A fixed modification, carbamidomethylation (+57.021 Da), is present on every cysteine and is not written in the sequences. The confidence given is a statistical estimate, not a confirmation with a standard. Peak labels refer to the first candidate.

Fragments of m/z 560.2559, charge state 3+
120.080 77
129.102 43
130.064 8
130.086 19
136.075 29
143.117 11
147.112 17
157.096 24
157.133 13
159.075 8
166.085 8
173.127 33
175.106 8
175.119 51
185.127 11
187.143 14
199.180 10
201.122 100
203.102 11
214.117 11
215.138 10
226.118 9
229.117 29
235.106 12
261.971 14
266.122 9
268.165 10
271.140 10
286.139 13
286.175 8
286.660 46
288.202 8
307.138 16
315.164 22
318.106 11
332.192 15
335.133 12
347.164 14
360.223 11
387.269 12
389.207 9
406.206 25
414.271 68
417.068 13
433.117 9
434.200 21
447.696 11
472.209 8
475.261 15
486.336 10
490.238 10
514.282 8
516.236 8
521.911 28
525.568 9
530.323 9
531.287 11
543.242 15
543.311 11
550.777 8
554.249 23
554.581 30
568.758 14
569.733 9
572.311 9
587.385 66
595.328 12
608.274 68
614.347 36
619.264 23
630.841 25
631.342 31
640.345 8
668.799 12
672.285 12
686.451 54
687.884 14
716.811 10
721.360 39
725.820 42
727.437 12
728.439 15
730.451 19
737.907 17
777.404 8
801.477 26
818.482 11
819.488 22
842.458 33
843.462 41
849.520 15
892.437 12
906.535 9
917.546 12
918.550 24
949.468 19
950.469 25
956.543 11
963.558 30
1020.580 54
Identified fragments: {"y1": 175.12, "y3": 472.21, "y4": 543.24, "y5": 672.29, "y9 2+": 569.73, "y10 2+": 619.26, "y11 2+": 668.80, "y12 2+": 725.82, "y13 3+": 521.91, "b2": 229.12, "y12-H2O 2+": 716.81, "a2": 201.12, "a3": 315.16, "precursor-H2O 3+": 554.25, "precursor-NH3 3+": 554.58}
Best match: DLNVVVSELEACHR plus a calcium ion in place of two protons (+37.947 Da), site not determined (confidence 75%); or something else (confidence 25%)

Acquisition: Peptides were produced with trypsin as the protease. Peptides were fragmented with HCD and the spectra were recorded on Q Exactive.